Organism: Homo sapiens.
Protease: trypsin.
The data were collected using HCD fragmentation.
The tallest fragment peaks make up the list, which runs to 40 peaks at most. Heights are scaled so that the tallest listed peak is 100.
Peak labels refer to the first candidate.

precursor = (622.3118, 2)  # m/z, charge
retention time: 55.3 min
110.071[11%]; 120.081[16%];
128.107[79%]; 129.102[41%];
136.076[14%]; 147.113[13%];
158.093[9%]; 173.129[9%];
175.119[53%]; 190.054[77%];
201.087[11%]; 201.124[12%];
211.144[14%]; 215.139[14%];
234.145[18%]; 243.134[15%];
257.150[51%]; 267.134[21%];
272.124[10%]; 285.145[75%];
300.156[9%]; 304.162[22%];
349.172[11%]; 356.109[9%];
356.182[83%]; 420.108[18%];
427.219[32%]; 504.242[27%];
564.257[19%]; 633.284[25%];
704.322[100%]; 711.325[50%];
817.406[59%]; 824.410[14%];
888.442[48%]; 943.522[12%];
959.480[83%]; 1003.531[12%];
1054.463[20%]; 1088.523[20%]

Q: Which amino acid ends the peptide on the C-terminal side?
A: It is arginine (R).

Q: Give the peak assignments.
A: 704.32: y6, 356.18: b3, 959.48: y9, 128.11: a1, 285.15: b2, 817.41: y7, 175.12: y1, 257.15: a2, 888.44: y8, 427.22: b4, 504.24: y4, 633.28: y5, 304.16: y2, 267.13: b2-H2O, 1088.52: y10, 201.09: internal-EA, 272.12: internal-EAA, 158.09: y1-NH3

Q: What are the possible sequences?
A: [Acetyl]-LEAAIAEAEER
Match confidence: 99%

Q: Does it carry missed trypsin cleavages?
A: None.